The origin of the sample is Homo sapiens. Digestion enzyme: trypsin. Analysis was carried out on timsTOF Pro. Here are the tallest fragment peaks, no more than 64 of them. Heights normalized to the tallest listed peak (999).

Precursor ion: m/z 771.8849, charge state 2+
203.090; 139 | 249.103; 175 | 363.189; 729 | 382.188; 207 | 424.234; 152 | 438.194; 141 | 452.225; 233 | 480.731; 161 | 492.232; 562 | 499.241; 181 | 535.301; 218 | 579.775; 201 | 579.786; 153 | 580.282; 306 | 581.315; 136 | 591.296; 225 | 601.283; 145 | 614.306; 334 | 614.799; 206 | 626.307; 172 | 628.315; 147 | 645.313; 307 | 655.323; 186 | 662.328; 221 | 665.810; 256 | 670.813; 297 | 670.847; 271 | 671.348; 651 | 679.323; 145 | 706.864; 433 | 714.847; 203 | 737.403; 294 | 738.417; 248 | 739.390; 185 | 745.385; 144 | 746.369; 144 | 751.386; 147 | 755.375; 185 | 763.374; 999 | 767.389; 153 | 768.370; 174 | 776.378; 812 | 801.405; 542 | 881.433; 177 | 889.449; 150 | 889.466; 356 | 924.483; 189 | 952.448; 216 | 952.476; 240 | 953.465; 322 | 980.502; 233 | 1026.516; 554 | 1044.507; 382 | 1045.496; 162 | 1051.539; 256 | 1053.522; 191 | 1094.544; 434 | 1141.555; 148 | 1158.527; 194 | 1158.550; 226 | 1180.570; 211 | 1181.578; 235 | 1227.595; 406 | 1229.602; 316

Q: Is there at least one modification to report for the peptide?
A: The answer is no.

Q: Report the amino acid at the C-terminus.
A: Lysine (K).

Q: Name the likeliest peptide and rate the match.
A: MALSNHLNAVESEK
Assignment confidence: secure, 99%
Other candidates: nothing close

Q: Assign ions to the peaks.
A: 363.189 (y3), 492.232 (y4), 591.296 (y5), 662.328 (y6), 776.378 (y7), 889.466 (y8), 1026.516 (y9), 1227.595 (y11), 614.306 (y11^2), 670.847 (y12^2), 767.389 (b7), 881.433 (b8), 952.476 (b9), 1051.539 (b10), 1180.570 (b11), 645.313 (y6-17), 499.241 (b5-18), 739.390 (a7), 763.374 (precursor-17^2), 452.225 (internal-LSNH), 1181.578 (b11 13C)

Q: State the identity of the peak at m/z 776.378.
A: You are looking at y7 at m/z 776.378, which corresponds to the last 7 residues (NAVESEK), charge 1+.